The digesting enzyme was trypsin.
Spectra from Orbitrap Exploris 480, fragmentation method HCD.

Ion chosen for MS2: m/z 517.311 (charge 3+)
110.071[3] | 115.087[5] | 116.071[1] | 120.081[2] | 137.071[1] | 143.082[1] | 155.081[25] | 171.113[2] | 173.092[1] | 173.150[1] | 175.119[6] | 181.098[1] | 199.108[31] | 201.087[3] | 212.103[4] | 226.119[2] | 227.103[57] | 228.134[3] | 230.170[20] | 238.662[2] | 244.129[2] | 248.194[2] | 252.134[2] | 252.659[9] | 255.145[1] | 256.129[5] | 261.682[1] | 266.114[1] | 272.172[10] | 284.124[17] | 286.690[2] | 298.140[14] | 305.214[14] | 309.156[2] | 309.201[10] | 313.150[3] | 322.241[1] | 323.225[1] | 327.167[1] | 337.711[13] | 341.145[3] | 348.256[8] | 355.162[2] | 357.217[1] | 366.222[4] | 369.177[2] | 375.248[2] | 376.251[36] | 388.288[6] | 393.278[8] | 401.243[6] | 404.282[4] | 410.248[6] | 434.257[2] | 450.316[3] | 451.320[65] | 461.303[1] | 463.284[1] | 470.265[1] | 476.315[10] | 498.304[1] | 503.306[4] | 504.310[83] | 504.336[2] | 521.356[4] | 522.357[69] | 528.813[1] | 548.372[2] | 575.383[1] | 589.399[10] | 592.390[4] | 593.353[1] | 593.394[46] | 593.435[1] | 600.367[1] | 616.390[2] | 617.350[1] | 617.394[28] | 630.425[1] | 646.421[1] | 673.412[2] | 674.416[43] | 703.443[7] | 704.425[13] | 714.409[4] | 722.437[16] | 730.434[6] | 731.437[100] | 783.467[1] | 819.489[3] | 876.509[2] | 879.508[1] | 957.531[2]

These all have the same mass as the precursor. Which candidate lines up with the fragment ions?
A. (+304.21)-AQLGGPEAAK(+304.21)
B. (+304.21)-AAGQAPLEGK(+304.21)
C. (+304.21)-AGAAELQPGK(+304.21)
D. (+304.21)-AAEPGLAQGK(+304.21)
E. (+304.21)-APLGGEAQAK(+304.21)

Best fit: A
The matched b and y ions number 14 for A, 3 for B, 3 for C, 2 for D and 4 for E.

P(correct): 99%
Fragment matches: 451.320 y1, 522.357 y2, 261.682 y2^2, 593.394 y3, 722.437 y4, 819.489 y5, 410.248 y5^2, 876.509 y6, 376.251 b1, 504.310 b2, 617.394 b3, 674.416 b4, 731.437 b5, 957.531 b7, 575.383 y3-H2O, 704.425 y4-H2O, 401.243 y5-H2O^2, 600.367 b3-NH3, 714.409 b5-NH3, 348.256 a1, 476.315 a2, 589.399 a3, 646.421 a4, 703.443 a5, 115.087 internal AA-CO, 143.082 internal AA, 155.081 internal GP, 171.113 internal LG, 173.092 internal EA-CO, 199.108 internal PE-CO, 201.087 internal EA, 212.103 internal GGP, 227.103 internal PE, 228.134 internal LGG, 266.114 internal GPE-H2O, 284.124 internal GPE, 298.140 internal PEA, 341.145 internal GGPE, 355.162 internal GPEA, 369.177 internal PEAA, 305.214 intact tag